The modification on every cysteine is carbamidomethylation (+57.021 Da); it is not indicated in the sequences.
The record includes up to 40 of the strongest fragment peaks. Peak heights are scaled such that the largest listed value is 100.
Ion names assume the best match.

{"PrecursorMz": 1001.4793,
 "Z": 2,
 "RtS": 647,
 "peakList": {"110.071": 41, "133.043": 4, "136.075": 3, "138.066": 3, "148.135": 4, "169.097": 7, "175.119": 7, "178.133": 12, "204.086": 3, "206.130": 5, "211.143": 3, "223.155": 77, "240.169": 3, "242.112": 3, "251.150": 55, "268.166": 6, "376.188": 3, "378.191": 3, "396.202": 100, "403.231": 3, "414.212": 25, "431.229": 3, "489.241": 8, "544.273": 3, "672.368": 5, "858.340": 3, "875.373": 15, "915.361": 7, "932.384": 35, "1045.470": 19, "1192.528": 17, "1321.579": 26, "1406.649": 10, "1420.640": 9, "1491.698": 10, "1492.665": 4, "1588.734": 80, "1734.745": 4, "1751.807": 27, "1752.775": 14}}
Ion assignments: y1 +R 175.119; y4 +QGE 489.241; y7 +PCE 875.373; y8 +G 932.384; y9 +L 1045.470; y10 +F 1192.528; y11 +E 1321.579; y12 +V 1420.640; y13 +A 1491.698; y14 +P 1588.734; y15 +Y 1751.807; b2 +HI 251.150; b3 +Y 414.212; y7-17 858.340; y8-17 915.361; b3-18 396.202; a2 223.155; internal-PA 169.097; internal-PAV 268.166; internal-VEF 376.188; internal-YPAV 431.229; internal-PAVEF 544.273; immonium H 110.071; immonium C(cam) 133.043; immonium Y 136.075
Shortlist:
1) HIYPAVEFLGPCEQGER: confident, 99%
Chemical formula: C89H132N24O27S
Calculated mass: 2000.9414 Da
Matched intensity: 88%
Backbone bonds with an ion: 11 of 16
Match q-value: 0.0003
Neutral mass: 2000.944 Da

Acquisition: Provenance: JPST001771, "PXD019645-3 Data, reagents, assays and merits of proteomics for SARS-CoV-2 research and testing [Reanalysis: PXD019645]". The study provides deep proteomes of cell line models used in SARS-CoV-2 research (Calu-3, Caco-2, ACE2-transfected A549, Vero E6) and follows proteome changes upon SARS-CoV-2 infection of Vero E6 cells. It also builds spectral libraries for DIA and PRM assays of viral proteins. Conditions of this sample: material: cells. The sample was digested using trypsin. The spectra were recorded on Orbitrap Fusion Lumos.